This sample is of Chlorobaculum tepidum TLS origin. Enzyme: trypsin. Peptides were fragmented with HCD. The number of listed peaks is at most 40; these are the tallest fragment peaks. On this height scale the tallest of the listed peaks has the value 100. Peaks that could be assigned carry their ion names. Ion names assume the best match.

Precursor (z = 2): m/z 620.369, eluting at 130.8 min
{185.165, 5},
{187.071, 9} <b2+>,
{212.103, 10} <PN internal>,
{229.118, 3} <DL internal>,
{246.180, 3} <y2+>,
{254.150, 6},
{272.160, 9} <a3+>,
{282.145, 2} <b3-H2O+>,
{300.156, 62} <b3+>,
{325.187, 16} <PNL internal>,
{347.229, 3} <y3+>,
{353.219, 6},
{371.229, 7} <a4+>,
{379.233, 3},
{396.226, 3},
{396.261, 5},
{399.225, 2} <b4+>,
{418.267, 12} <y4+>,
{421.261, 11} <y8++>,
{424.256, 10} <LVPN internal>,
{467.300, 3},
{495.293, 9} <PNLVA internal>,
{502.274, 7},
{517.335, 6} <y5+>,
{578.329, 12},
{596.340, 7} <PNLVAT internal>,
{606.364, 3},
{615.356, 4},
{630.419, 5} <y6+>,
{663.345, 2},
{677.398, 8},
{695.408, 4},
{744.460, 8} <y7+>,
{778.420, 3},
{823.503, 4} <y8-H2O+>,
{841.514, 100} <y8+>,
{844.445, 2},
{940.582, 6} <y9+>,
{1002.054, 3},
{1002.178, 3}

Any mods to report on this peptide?
Nope.

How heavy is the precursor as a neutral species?
It is 1238.723 Da, since (m/z − 1.00728) × 2 gives that value.

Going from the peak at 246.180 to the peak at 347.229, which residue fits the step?
They sit 101.049 apart, and that matches threonine (T) (residue mass 101.048).

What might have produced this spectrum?
* ADLVPNLVATVK (0.99)

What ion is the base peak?
The signal at m/z 841.514 is annotated y8+: the last 8 residues (PNLVATVK), charge 1+.

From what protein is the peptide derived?
LemA family protein (CT1790.1, Q4W537), residues 48 to 59.